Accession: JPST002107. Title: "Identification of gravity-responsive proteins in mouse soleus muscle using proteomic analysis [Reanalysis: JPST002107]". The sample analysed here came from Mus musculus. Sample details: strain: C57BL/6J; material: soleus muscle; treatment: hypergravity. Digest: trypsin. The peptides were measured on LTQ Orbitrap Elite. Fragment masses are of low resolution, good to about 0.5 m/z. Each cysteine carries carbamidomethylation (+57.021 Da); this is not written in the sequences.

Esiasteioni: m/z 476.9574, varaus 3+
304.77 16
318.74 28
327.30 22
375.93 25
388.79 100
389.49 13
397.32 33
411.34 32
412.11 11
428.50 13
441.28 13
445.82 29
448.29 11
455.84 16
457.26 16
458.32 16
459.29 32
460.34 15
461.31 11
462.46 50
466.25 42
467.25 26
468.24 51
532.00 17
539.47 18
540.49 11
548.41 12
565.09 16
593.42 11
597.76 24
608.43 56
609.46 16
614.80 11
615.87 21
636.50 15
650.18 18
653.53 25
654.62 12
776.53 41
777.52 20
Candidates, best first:
* LKALINPANVTFK, good
Monoisotopic mass: 1427.8500 Da; Bond coverage: 5 of 12; Measured neutral mass: 1427.850 Da
Marked peaks:
327.30  b(6) 2+
375.93  b(7) 2+
388.79  y(7) 2+
411.34  b(8) 2+
445.82  y(8) 2+
468.24  b(9) 2+
539.47  b(5)
608.43  y(5)
609.46  y(5) iso1
653.53  b(6)
654.62  b(6) iso1
776.53  y(7)
777.52  y(7) iso1